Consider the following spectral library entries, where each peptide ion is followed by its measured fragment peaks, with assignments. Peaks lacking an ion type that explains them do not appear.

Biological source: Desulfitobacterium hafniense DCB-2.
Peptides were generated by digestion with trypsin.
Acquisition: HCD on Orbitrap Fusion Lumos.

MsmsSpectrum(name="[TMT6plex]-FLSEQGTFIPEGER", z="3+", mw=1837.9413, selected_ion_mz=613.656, peak_mz=[102.055, 120.081, 158.093, 175.119, 199.108, 227.103, 230.171, 284.125, 294.144, 349.245, 361.184, 377.240, 413.168, 490.227, 490.325, 559.346, 570.253, 577.357, 587.280, 678.404, 688.389, 700.364, 706.399, 834.458, 847.433, 891.480, 964.532, 974.517, 992.528, 1005.502, 1139.597], y=[8, 39, 7, 20, 7, 9, 21, 6, 13, 5, 24, 20, 5, 11, 29, 16, 14, 26, 100, 10, 6, 17, 37, 18, 17, 16, 5, 21, 12, 11, 6], ann=["imm. E", "imm. F", "y1-NH3", "y1", "PE-CO internal", "PE internal", "whole tag", "PEG internal", "y5++", "a1", "y3", "b1", "PEGE internal", "y4", "b2", "b3-H2O", "y5-NH3", "b3", "y5", "a4", "b4-H2O", "y6", "b4", "b5", "y7", "b6", "a7", "b7-H2O", "b7", "y9", "b8"])
Confidence: 99%

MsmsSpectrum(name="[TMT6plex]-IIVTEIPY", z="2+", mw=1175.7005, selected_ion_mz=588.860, peak_mz=[102.055, 136.076, 182.082, 230.171, 279.135, 315.260, 343.256, 428.345, 456.340, 527.415, 555.409, 628.460, 638.446, 656.456, 757.504, 767.489, 785.499, 870.589, 898.583], y=[4, 3, 3, 31, 100, 17, 41, 6, 53, 3, 40, 3, 21, 37, 22, 24, 79, 5, 6], ann=["imm. E", "imm. Y", "y1", "whole tag", "y2", "a1", "b1", "a2", "b2", "a3", "b3", "a4", "b4-H2O", "b4", "a5", "b5-H2O", "b5", "a6", "b6"])
Confidence: 99%

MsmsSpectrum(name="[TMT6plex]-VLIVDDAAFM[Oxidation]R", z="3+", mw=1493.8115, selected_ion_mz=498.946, peak_mz=[120.081, 175.120, 203.067, 215.104, 230.171, 231.062, 258.157, 301.245, 302.100, 322.156, 329.241, 330.131, 373.137, 405.227, 414.330, 442.325, 469.225, 476.264, 527.415, 540.263, 547.302, 555.410, 611.300, 654.479, 662.329, 726.328, 769.507, 777.356, 841.355, 876.425, 884.534], y=[7, 12, 4, 6, 12, 7, 6, 11, 5, 5, 37, 5, 3, 24, 7, 100, 14, 35, 10, 15, 27, 95, 7, 11, 18, 4, 10, 26, 5, 4, 17], ann=["imm. F", "y1", "DD-CO internal", "VD internal", "whole tag", "DD internal", "y2-CH4SO", "a1", "DDA internal", "y2", "b1", "VDD internal", "DDAA internal", "y3-CH4SO", "a2", "b2", "y3", "y4-CH4SO", "a3", "y4", "y5-CH4SO", "b3", "y5", "b4", "y6-CH4SO", "y6", "b5", "y7-CH4SO", "y7", "y8-CH4SO", "b6"])
Confidence: 99%